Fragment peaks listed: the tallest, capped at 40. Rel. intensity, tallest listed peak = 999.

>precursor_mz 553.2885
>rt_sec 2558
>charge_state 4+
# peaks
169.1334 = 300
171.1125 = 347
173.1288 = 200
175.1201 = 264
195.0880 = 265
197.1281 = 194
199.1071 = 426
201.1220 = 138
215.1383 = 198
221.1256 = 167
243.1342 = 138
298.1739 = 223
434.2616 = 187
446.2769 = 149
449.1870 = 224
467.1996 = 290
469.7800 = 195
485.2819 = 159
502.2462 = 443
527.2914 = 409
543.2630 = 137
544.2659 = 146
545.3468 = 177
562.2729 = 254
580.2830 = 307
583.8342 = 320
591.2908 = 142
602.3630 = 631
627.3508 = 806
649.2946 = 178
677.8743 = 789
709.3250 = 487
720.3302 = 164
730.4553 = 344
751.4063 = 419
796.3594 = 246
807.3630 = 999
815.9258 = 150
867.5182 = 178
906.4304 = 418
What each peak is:
175.12  y1 +R
446.28  y4 +ALS
545.35  y5 +V
602.36  y6 +G
730.46  y7 +K
867.52  y8 +H
434.26  y8++
469.78  y9++ +A
527.29  y10++ +D
583.83  y11++ +L
627.35  y12++ +S
677.87  y13++ +T
751.41  y14++ +F
815.93  y15++ +E
195.09  b2 +GH
467.20  b5 +NGT
580.28  b6 +I
709.33  b7 +E
449.19  b5-H2O
562.27  b6-H2O
171.11  int VA
173.13  int SL-CO
197.13  int TI-H2O
201.12  int SL
215.14  int TI
243.13  int IE
Rank 1: GHNGTIEFTSLDAHKGVALSR, probability 0.99
Calculated monoisotopic mass: 2209.1240 Da
Share of listed intensity explained: 66%
Bond coverage: 15 of 20
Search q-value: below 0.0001
From protein: Serine/threonine-protein kinase VRK2 (VRK2, Q86Y07)
Location: 209-229

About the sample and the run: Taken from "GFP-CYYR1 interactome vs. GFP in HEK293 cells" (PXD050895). Sampled organism(s): Homo sapiens. The sample: strain: HEK293; material: cell lysate; extract: GFP-Trap affinity pull-down. Digestion was done with trypsin. Fragmentation: HCD; instrument: Q Exactive HF-X.